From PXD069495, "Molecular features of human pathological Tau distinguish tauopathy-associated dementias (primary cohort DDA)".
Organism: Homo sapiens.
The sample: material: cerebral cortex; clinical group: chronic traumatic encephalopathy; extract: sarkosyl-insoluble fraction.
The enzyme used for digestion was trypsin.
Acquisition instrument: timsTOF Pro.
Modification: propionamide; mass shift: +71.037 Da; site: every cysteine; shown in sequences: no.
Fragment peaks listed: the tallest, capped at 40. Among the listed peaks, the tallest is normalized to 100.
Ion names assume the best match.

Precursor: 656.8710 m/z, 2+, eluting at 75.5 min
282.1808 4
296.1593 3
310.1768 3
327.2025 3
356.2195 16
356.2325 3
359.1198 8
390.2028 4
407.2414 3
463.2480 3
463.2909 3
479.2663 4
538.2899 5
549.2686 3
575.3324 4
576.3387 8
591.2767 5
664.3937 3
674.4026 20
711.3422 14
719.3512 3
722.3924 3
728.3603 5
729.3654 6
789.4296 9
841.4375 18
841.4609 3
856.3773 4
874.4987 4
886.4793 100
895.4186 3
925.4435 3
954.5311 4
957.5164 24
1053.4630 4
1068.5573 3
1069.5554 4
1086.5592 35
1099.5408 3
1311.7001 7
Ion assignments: 575.3324 is y(4) | 674.4026 is y(5) +V | 789.4296 is y(6) +D | 886.4793 is y(7) +P | 957.5164 is y(8) +A | 479.2663 is y(8)^2 | 1086.5592 is y(9) +E | 356.2195 is b(3) +LLE | 1068.5573 is y(9)-H2O | 1069.5554 is y(9)-H2O isotope
Top candidate: LLEAPDVLCLR
ID confidence: confident
Modifications: only the fixed ones
Molecular formula: C58H101N15O17S
Calculated mass: 1311.7221 Da
Precursor error: +4.1 ppm
Bond coverage: 6 of 10
Organism: Homo sapiens
Neutral mass: 1311.727 Da